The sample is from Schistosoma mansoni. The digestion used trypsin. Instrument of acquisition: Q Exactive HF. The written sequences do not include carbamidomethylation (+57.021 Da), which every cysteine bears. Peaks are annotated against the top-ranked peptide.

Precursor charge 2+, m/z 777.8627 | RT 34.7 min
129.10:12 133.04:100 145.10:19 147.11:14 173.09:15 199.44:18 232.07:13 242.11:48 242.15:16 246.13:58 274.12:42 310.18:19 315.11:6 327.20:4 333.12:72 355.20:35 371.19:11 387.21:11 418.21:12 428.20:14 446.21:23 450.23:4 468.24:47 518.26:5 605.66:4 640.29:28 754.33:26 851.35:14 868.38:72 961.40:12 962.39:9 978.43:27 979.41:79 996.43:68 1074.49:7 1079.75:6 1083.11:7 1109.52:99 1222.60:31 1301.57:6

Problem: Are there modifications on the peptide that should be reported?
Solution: Nope.

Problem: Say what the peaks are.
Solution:
| m/z | ion |
|---|---|
| 129.10 | y1-H2O |
| 133.04 | C(cam) immonium |
| 145.10 | a2 |
| 147.11 | y1 |
| 173.09 | b2 |
| 232.07 | AC internal |
| 242.15 | IQ internal |
| 246.13 | CL-CO internal |
| 274.12 | CL internal |
| 310.18 | y2 |
| 315.11 | b3-H2O |
| 333.12 | b3 |
| 387.21 | CLI internal |
| 418.21 | a4 |
| 428.20 | b4-H2O |
| 446.21 | b4 |
| 450.23 | y4-H2O |
| 468.24 | y4 |
| 640.29 | y6 |
| 754.33 | y7 |
| 851.35 | y8-NH3 |
| 868.38 | y8 |
| 978.43 | y9-H2O |
| 979.41 | y9-NH3 |
| 996.43 | y9 |
| 1109.52 | y10 |
| 1222.60 | y11 |

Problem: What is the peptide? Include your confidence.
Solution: TACLIQNNGDGTYK
Probability correct: 99%